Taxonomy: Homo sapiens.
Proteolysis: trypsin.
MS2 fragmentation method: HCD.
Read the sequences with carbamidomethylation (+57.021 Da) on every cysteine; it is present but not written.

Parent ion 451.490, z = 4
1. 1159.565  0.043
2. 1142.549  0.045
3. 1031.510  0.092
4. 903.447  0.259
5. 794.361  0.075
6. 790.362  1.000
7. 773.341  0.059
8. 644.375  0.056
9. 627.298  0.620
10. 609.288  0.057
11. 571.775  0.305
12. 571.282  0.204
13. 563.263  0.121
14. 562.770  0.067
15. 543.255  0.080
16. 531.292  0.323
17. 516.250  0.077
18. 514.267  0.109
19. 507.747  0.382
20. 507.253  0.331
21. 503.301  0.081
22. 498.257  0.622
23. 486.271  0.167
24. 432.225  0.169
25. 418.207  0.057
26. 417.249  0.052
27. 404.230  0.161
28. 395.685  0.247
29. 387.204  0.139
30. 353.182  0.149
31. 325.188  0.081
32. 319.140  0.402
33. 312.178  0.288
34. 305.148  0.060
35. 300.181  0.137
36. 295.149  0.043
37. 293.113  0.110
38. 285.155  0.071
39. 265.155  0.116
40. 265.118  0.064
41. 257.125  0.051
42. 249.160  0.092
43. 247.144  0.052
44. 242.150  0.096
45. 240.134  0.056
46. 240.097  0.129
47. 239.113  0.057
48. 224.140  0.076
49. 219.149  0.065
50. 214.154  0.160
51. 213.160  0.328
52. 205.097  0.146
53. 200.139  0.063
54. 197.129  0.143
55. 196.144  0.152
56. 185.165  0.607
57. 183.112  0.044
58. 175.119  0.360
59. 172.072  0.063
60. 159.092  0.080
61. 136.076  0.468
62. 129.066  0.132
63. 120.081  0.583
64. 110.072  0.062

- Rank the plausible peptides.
  IVFGNIQQIYEWHR
Posterior probability: 99%

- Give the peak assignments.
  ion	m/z
imm H	110.072
imm F	120.081
imm Y	136.076
imm W	159.092
internal-GN	172.072
y1	175.119
a2	185.165
internal-FG	205.097
b2	213.160
internal-IQ-CO	214.154
internal-VF-CO	219.149
internal-IQ	242.150
internal-VF	247.144
internal-QQ	257.125
internal-YE-CO	265.118
internal-GNI	285.155
internal-YE	293.113
y2-NH3	295.149
y4-H2O^2	305.148
y2	312.178
internal-FGN	319.140
y5^2	395.685
b4	417.249
internal-VFGN	418.207
internal-FGNI	432.225
y3	498.257
a5	503.301
y7-H2O^2	507.253
y7-NH3^2	507.747
b5-NH3	514.267
b5	531.292
y8-H2O^2	571.282
y8-NH3^2	571.775
y4-H2O	609.288
y4	627.298
b6	644.375
y5-NH3	773.341
y5	790.362
y6	903.447
y7	1031.510
y8	1159.565

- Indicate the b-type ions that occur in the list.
  b2, b4, b5 and b6.